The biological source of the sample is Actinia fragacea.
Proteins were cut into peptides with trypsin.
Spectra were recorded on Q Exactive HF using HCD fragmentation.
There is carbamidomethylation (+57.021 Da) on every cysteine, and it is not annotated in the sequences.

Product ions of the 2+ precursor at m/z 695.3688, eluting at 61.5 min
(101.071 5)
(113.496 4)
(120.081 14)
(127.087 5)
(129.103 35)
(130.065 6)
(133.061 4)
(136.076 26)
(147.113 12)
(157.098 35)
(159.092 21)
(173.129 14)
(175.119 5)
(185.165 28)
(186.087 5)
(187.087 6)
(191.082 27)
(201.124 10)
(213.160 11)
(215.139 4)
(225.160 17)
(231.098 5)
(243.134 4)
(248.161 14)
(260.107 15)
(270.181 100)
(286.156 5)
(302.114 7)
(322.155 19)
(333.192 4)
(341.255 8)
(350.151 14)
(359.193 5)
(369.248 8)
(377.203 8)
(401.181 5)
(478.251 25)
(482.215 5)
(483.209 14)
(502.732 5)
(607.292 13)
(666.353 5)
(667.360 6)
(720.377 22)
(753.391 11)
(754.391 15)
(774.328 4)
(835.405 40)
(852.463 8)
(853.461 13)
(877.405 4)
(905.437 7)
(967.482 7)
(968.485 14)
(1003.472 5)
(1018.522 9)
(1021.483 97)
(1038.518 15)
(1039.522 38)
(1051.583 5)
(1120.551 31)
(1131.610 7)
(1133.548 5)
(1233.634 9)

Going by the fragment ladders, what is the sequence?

Precursor m/z 695.3688 at 2+ works out to 1388.723 Da neutral mass.

y series, read from the C-terminus, starting from water plus a proton (19.018):
y1 147.113: +128.095 = K
y2 248.161: +101.048 = T
y3 377.203: +129.042 = E
y4 478.251: +101.048 = T
y5 607.292: +129.041 = E
y6 720.377: +113.085 = L/I
y7 835.405: +115.028 = D
y8 1021.483: +186.078 = W
y9 1120.551: +99.068 = V
y10 1233.634: +113.083 = L/I
Between the last y ion and the whole peptide (MH+): 156.10 = a gap consistent with R, or G + V

b ions: N-terminus first, starting mass one proton (1.007):
b(n) 157.098: +156.091 = a gap consistent with R, or G + V
b(n) 270.181: +113.083 = L/I
b(n) 369.248: +99.067 = V

Putting the steps together: {156.091}LVWDLETETK. This is not a full sequence. Each L may be isoleucine.

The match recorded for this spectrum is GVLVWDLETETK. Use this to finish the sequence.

156.091 Da is GV, whose residues add up to 156.090.
Its calculated mass is 1388.719 Da, and the precursor gives 1388.723.

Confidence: very strong, 99%
Identified fragments:
  129.103 a2
  147.113 y1
  157.098 b2
  159.092 immonium W
  185.165 int. VL-CO
  213.160 int. VL
  215.139 int. LE-CO
  231.098 int. ET
  243.134 int. LE
  248.161 y2
  270.181 b3
  286.156 int. VW
  302.114 int. WD
  341.255 a4
  359.193 y3-H2O
  369.248 b4
  377.203 y3
  401.181 int. VWD
  478.251 y4
  502.732 y8-NH3++
  607.292 y5
  720.377 y6
  835.405 y7
  1003.472 y8-H2O
  1021.483 y8
  1120.551 y9
  1233.634 y10
Another precursor seems to contribute: YWADVSGLSFSR, 2+, precursor 694.34. Ions: y1 175.119, b2 350.151, y6 666.353, y7 753.391, y8 852.463, y9 967.482, y10 1038.518